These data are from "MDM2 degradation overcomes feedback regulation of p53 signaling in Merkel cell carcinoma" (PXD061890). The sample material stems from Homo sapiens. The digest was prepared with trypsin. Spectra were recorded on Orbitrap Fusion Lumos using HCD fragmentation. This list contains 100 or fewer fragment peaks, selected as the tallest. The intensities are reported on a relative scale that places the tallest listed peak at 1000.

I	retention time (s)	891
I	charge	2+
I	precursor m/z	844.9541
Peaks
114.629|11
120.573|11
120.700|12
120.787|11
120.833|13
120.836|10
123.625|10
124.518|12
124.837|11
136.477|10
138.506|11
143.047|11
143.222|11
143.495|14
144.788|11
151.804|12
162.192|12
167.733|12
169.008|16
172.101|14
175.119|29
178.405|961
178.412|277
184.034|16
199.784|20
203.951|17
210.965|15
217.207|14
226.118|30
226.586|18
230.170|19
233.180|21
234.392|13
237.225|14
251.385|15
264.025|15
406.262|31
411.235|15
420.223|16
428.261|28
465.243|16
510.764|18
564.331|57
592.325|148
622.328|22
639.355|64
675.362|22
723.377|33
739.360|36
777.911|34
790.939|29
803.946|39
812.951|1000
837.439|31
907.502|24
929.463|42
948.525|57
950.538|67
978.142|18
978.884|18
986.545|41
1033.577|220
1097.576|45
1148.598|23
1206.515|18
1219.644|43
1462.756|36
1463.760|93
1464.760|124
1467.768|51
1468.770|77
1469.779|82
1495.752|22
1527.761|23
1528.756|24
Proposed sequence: (tmtpro)-TADM(ox)PLTPNPVGR [strong, 90%]
PTMs: a TMTpro tag on the N-terminus and oxidation on M4
Precursor mass error: +2.9 ppm
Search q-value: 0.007
From protein: Kinesin-like protein KIF14 (KIF14, Q15058)
Organism: Homo sapiens
Interpreted peaks:
812.951 precursor-CH4SO++
1033.577 y10-CH4SO
592.325 b3
950.538 y9
639.355 y6
564.331 a3
1097.576 y10
1219.644 y12-CH4SO
986.545 b7-CH4SO
739.360 b4
723.377 y7-NH3
406.262 b1
175.119 y1
428.261 y4
1148.598 y11-CH4SO
622.328 y6-NH3
675.362 b4-CH4SO
411.235 y4-NH3